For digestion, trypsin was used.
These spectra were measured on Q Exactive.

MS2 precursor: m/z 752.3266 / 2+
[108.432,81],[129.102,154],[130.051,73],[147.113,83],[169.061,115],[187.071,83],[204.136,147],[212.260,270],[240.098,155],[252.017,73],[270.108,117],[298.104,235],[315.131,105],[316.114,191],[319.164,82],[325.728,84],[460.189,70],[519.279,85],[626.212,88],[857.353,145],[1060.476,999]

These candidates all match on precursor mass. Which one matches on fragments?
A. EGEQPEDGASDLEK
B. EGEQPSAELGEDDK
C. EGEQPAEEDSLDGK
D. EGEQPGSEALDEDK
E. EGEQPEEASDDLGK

EGEQPAEEDSLDGK, listed as C. Series b and y, matched ions: 4 for A, 4 for B, 7 for C, 4 for D and 5 for E.

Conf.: very high
Labelled peaks:
129.102	y1-H2O+
147.113	y1+
169.061	b2-H2O+
187.071	b2+
204.136	y2+
298.104	b3-H2O+
315.131	int GEQ
316.114	b3+
319.164	y3+
519.279	y5+
1060.476	y10+